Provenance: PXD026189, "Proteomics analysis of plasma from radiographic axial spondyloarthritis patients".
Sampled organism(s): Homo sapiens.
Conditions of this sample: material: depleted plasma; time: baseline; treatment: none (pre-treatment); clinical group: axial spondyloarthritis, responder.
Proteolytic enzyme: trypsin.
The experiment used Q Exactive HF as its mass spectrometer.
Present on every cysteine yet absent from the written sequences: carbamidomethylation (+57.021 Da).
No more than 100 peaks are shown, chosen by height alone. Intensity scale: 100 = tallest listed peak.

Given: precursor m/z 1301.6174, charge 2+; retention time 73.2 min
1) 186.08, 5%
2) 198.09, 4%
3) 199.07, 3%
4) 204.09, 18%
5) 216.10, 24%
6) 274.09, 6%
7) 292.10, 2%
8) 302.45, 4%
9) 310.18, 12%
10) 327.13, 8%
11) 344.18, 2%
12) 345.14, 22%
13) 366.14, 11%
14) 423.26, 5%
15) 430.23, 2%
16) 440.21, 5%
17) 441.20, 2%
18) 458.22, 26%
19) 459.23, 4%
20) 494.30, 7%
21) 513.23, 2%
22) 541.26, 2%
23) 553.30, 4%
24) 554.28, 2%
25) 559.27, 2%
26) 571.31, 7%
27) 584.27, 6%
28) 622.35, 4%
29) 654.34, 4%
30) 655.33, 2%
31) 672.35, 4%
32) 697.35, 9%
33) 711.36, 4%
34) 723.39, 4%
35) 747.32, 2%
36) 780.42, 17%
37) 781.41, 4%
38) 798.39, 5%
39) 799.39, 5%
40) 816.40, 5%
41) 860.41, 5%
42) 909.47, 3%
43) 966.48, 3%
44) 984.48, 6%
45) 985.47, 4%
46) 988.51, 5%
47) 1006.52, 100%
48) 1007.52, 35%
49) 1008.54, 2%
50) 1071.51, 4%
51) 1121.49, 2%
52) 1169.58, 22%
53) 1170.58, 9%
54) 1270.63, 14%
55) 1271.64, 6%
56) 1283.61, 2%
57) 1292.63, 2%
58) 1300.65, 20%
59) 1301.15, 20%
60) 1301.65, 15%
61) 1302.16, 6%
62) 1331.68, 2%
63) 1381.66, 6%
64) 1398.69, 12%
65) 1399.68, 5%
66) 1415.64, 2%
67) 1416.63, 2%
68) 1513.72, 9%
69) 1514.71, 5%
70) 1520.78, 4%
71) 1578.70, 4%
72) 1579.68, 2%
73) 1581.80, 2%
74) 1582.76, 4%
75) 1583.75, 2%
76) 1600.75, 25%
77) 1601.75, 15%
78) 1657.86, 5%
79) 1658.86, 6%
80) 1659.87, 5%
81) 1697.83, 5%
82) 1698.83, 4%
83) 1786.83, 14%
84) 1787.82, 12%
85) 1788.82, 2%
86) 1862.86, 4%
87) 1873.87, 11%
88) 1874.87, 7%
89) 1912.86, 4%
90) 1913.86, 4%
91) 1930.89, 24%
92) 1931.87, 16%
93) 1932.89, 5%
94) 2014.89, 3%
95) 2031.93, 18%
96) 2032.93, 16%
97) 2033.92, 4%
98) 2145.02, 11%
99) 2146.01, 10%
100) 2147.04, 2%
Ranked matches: {"NTEILTGSWSDQTYPEGTQAIYK": "99%"}
Modified residues: none
Share of listed intensity explained: 72%
Cleavages seen: 20 of 22
From protein: Complement factor H (CFH, P08603)
Residues: 29-51
Order not fixed by the main ion series: N1-T2, Y22-K23
Interpreted peaks: 198.09 b2-H2O, 199.07 b2-NH3, 216.10 b2, 310.18 y2, 327.13 b3-H2O, 344.18 int. TEI, 345.14 b3, 423.26 y3, 430.23 a4, 440.21 b4-H2O, 441.20 b4-NH3, 458.22 b4, 459.23 b4 isotope, 494.30 y4, 513.23 int. PEGTQ, 553.30 b5-H2O, 554.28 b5-NH3, 571.31 b5, 584.27 int. PEGTQA, 622.35 y5, 654.34 b6-H2O, 655.33 b6-NH3, 672.35 b6, 711.36 b7-H2O, 723.39 y6, 780.42 y7, 798.39 b8-H2O, 799.39 b8-H2O isotope, 816.40 b8, 909.47 y8, 984.48 b9-H2O, 988.51 y9-H2O, 1006.52 y9, 1007.52 y9 isotope, 1071.51 b10-H2O, 1169.58 y10, 1170.58 y10 isotope, 1270.63 y11, 1271.64 y11 isotope, 1292.63 prec-H2O(2+), 1381.66 y12-NH3, 1398.69 y12, 1415.64 b13-H2O, 1416.63 b13-NH3, 1513.72 y13, 1578.70 b14-H2O, 1582.76 y14-H2O, 1600.75 y14, 1601.75 y14 isotope, 1786.83 y15, 1873.87 y16, 1874.87 y16 isotope, 1912.86 y17-H2O, 1913.86 y17-H2O isotope, 1930.89 y17, 2014.89 y18-NH3, 2031.93 y18, 2032.93 y18 isotope, 2145.02 y19, 2146.01 y19 isotope